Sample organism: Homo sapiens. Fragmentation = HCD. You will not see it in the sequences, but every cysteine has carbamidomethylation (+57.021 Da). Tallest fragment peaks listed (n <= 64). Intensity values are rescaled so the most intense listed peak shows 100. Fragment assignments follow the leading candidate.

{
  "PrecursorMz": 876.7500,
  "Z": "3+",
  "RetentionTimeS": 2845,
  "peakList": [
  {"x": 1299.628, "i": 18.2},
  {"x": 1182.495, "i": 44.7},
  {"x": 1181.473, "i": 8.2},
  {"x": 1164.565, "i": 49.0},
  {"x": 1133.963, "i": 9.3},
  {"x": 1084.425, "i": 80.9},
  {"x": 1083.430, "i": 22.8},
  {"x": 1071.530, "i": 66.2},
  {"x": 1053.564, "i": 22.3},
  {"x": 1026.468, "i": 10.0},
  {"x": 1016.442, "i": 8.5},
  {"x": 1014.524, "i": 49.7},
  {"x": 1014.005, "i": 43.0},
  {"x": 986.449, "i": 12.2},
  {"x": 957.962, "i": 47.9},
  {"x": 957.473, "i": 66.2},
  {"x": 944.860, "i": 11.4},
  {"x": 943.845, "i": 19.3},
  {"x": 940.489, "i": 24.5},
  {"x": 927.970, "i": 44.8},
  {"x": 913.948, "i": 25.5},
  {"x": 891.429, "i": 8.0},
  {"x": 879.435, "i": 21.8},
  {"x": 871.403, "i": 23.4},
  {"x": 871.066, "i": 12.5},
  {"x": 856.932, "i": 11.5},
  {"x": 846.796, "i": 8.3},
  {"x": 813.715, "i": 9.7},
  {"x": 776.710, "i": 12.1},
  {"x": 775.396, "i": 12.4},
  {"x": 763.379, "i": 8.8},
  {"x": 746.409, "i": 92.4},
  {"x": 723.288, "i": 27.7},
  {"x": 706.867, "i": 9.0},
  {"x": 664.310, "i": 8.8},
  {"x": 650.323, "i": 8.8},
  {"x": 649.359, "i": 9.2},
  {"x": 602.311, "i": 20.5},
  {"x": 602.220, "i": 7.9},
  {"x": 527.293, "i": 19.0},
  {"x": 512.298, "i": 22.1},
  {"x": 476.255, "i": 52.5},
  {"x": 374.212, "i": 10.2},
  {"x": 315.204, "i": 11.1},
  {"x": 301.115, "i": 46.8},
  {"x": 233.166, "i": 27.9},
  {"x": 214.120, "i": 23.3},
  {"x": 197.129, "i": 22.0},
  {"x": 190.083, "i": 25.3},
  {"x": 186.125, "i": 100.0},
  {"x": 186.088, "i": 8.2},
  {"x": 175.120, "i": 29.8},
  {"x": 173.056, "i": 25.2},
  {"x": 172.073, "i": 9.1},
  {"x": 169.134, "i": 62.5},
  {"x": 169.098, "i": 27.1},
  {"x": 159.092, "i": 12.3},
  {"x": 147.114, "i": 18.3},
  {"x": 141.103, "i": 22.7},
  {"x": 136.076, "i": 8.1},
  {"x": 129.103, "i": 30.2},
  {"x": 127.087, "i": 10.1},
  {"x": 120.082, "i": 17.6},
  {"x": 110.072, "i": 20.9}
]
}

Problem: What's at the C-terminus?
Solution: R, that is, arginine.

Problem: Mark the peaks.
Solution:
ion	m/z
y1 +R	175.120
y4 +HSI	512.298
y5 +H	649.359
y6 +P	746.409
y8 +GH	940.489
y9 +L	1053.564
y9++	527.293
y11 +MD	1299.628
y11++	650.323
y12++ +L	706.867
y13++ +H	775.396
y14++ +Y	856.932
y15++ +N	913.948
y16++ +S	957.473
y17++ +L	1014.005
y18++ +D	1071.530
y19++ +W	1164.565
y19+++	776.710
b2 +DG	173.056
b3 +Q	301.115
b5 +WD	602.220
precursor-NH3+++	871.066
imm. H	110.072
imm. Y	136.076
imm. W	159.092
precursor-NH3+++ M+1	871.403

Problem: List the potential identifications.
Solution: DGQWDLSNYHLMDLGHPHHSIR (very high)